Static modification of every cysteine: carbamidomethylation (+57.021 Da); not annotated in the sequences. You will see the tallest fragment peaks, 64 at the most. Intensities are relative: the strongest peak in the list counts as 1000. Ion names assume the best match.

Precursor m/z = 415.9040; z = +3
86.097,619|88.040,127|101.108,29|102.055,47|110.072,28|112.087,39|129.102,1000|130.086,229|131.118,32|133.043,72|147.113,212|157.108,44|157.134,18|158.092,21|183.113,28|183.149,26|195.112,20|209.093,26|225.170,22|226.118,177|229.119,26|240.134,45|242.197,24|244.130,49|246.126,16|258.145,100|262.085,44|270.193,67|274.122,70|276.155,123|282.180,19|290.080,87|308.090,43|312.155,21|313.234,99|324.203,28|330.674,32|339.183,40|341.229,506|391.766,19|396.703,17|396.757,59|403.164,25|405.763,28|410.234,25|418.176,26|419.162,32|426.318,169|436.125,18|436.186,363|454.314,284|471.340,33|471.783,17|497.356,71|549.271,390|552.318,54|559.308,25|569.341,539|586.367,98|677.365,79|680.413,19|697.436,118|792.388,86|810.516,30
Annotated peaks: y1 +K at 147.113 | y2 +E at 276.155 | y3 +C at 436.186 | y4 +L at 549.271 | y5 +K at 677.365 | y5(2+) at 339.183 | y6 +D at 792.388 | y6(2+) at 396.703 | b2 +RL at 270.193 | b3 +A at 341.229 | b4 +L at 454.314 | b5 +D at 569.341 | b6 +K at 697.436 | b7 +L at 810.516 | b7(2+) at 405.763 | y1-18 at 129.102 | y1-17 at 130.086 | y2-18 at 258.145 | y3-18 at 418.176 | y3-17 at 419.162 | y5-17(2+) at 330.674 | b3-17 at 324.203 | b5-17 at 552.318 | b6-17 at 680.413 | b7-18(2+) at 396.757 | a2 at 242.197 | a3 at 313.234 | a4 at 426.318 | internal-LD at 229.119 | internal-DK at 244.130 | internal-LC-28 at 246.126 | internal-CE-28 at 262.085 | internal-LC at 274.122 | internal-CE at 290.080 | internal-LCE at 403.164 | imm(L/I) at 86.097 | imm(D) at 88.040 | imm(K) at 101.108 | imm(E) at 102.055 | imm(R-17) at 112.087 | imm(C(cam)) at 133.043
Best match: RLALDKLCEK
Probability: 99%
Other candidates: n/a
Modifications: only the fixed ones
Chemical formula: C53H96N16O16S
Precursor mass error: -0.7 ppm
Share of listed intensity explained: 87%
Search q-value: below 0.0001
From protein: Uncharacterized protein (LtaPh_2719700, A0A640KKQ5)
Position in protein: 614-623
Precursor neutral mass: 1244.690 Da
Order taken from the database: R1-L2

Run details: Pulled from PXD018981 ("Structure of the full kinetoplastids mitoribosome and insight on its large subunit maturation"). The study's record names Leishmania tarentolae and Trypanosoma cruzi cruzi. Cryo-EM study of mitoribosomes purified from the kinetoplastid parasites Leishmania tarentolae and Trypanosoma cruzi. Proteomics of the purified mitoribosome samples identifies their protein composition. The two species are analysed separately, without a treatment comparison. Cleavage enzyme: trypsin. Spectra from Q Exactive.